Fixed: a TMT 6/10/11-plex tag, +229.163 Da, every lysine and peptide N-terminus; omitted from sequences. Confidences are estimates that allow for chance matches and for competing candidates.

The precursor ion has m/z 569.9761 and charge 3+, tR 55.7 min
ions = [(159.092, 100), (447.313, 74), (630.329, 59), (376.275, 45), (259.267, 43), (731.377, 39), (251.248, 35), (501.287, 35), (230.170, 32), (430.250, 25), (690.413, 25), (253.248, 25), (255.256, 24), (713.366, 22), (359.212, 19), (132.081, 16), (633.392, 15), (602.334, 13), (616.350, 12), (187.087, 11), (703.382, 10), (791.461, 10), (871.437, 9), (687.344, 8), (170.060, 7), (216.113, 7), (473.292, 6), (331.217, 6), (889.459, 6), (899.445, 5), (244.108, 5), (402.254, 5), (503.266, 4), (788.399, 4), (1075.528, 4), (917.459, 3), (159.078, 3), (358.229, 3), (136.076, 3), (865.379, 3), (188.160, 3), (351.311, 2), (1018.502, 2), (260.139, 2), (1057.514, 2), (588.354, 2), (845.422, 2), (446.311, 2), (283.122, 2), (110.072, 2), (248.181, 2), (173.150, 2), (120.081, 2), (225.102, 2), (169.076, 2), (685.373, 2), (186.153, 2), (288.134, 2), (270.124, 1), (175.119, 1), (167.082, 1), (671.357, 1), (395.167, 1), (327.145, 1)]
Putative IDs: {"EAAETWTGWAK": "confident, 99%"}
Calculated mass: 1706.9034 Da
Bond coverage: 10 of 10
Source protein: Uncharacterized protein (KIW84_040763, A0A9D5AKI1)
Taxon: Pisum sativum
Residues the ladder does not order: none
What each peak is:
159.092: imm W
447.313: y2
630.329: b4
376.275: y1
731.377: b5
501.287: b3
230.170: cleaved tag
430.250: b2
690.413: y4
713.366: b5-H2O
359.212: b1
633.392: y3
602.334: a4
703.382: a5
791.461: y5
216.113: internal-GW-CO
473.292: a3
331.217: a1
889.459: a6
899.445: b6-H2O
244.108: internal-GW
402.254: a2
1075.528: b8
917.459: b6
159.078: internal-TG
1018.502: b7
260.139: internal-TW-CO
1057.514: b8-H2O
288.134: internal-TW
270.124: internal-TW-H2O

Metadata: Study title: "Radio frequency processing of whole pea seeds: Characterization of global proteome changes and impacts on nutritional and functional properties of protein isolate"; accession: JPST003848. The sample derives from Lathyrus oleraceus subsp. oleraceus. Experimental condition: material: seed protein isolate. Proteins were digested with trypsin. The spectra were recorded on Q Exactive.